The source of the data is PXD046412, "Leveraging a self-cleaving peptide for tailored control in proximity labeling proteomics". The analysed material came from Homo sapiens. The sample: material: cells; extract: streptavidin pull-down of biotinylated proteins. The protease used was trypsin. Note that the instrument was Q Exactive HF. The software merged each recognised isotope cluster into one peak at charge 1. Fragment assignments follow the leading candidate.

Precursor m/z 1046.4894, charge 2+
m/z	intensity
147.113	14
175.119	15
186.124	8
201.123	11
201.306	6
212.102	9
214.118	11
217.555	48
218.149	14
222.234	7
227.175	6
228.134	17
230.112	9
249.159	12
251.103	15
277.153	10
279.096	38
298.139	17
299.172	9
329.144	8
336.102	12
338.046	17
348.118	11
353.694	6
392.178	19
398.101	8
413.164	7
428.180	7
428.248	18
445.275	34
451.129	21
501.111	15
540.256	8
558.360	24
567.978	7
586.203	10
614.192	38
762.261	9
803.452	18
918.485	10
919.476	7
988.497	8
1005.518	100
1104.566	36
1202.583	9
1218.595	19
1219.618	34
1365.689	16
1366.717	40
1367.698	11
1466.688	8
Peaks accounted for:
mz,ion
1005.518,y10
614.192,b4
445.275,y4
558.360,y5
451.129,b3
392.178,internal DYL
803.452,y8
428.248,y4-NH3
1365.689,y13
501.111,internal C[Cysteinyl]DY
218.149,y2
147.113,y1
336.102,b2
201.123,y2-NH3
918.485,y9
299.172,internal ALN
988.497,y10-NH3
ID: IC[Cysteinyl]DYLFNVSDSSALNLAK - fairly high
PTMs: cysteinylation on C2
Molecular formula: C90H142N22O31S2
Monoisotopic mass: 2090.9653 Da
Precursor mass error: -0.5 ppm
Intensity explained: 44%
Source protein: Double-stranded RNA-specific adenosine deaminase (ADAR, P55265)
Organism: Homo sapiens
Observed mass: 2090.964 Da